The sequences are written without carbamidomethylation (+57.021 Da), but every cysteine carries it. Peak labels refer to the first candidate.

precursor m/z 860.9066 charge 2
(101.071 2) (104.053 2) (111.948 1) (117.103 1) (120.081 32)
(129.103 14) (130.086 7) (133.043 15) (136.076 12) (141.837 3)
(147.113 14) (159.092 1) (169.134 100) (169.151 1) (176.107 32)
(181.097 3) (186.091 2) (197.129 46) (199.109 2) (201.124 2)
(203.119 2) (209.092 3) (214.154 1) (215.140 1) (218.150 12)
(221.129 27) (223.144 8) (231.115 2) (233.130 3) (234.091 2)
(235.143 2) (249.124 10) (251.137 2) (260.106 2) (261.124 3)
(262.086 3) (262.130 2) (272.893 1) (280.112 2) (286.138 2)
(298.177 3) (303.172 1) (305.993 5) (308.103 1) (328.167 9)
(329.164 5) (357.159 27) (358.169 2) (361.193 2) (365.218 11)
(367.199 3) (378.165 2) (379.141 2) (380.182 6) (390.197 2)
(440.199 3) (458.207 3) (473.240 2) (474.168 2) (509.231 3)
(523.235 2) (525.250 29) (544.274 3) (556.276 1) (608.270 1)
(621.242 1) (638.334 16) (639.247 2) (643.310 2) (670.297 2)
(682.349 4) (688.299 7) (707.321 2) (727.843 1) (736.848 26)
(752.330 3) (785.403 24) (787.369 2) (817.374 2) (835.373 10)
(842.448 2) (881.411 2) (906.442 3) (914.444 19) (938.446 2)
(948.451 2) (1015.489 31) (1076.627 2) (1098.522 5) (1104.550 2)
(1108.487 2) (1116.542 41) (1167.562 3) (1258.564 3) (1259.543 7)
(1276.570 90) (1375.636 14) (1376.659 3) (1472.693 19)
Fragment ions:
y1 147.113
y2 218.150
y3 365.218
y4 525.250
y5 638.334
y6 785.403
y7 914.444
y8 1015.489
y9 1116.542
y10 1276.570
y11 1375.636
y12 1472.693
y12²⁺ 736.848
y13²⁺ 787.369
b2 249.124
y1-H2O 129.103
y1-NH3 130.086
y2-NH3 201.124
y9-H2O 1098.522
y10-H2O 1258.564
y10-NH3 1259.543
y12-H2O²⁺ 727.843
b2-H2O 231.115
b3-H2O 328.167
a2 221.129
internal PV-CO 169.134
internal TP-H2O 181.097
internal PV 197.129
internal TP 199.109
internal CT-CO 234.091
internal VC 260.106
internal CT 262.086
internal TPV 298.177
internal PVC 357.159
internal TEF 378.165
internal CFA 379.141
internal TPVC 458.207
internal PVCTTE 688.299
imm F 120.081
imm C(cam) 133.043
Peptide call: FTPVCTTEFLCFAK
Certainty: almost certain
Formula: C79H117N17O22S2
Intensity explained: 78%
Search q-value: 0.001
Protein's organism: Clostridioides difficile
Neutral mass: 1719.799 Da
Peptide ends: one end was not made by the enzyme
Order taken from the database: none

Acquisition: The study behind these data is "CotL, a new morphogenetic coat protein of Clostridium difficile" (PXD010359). Sample species: Clostridioides difficile 630. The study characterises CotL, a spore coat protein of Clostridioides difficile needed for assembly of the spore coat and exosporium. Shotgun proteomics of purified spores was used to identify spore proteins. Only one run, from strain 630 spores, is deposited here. The sample: strain: 630; material: spores; extract: total spore proteins, urea 8 M. Enzyme: trypsin. Which instrument and fragmentation? Q Exactive HF and HCD.